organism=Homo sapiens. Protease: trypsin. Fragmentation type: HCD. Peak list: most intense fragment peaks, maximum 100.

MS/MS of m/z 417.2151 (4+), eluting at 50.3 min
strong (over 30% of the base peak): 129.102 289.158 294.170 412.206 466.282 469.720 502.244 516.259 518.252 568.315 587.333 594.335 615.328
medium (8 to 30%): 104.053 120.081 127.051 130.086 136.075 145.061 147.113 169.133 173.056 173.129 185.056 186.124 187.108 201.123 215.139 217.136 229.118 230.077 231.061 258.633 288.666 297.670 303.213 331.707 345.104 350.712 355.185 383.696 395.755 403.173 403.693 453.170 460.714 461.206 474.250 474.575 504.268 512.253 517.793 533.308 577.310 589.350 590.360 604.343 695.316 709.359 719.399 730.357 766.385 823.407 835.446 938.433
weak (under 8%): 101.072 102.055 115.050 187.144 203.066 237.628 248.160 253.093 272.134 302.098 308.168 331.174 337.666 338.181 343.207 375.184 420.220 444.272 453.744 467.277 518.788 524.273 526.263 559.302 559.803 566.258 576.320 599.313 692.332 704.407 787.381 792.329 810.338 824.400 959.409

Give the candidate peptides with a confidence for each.
1. IMRDVIDGGDQYRK (confidence 99%)

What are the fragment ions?
101.072: imm. Q; 104.053: imm. M; 115.050: int(GG); 129.102: y1-H2O; 130.086: y1-NH3; 136.075: imm. Y; 145.061: int(DG-CO); 147.113: y1; 173.056: int(DG); 201.123: b3^2; 217.136: a2; 229.118: int(ID); 230.077: int(DGG); 258.633: b4^2; 272.134: int(RD); 289.158: y4-NH3^2; 297.670: y4^2; 303.213: y2; 308.168: b5^2; 345.104: int(DGGD); 355.185: y5^2; 375.184: y6-NH3^2; 383.696: y6^2; 403.173: int(MRD); 403.693: y7-NH3^2; 412.206: y7^2; 460.714: y8-H2O^2; 461.206: y8-NH3^2; 466.282: y3; 469.720: y8^2; 474.575: y12^3; 502.244: int(MRDV); 516.259: b4; 518.252: y13^3; 526.263: y9^2; 577.310: y4-NH3; 587.333: a5; 594.335: y4; 615.328: b5; 692.332: y5-NH3; 709.359: y5; 766.385: y6; 823.407: y7; 938.433: y8

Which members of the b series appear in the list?
b3, b4 and b5.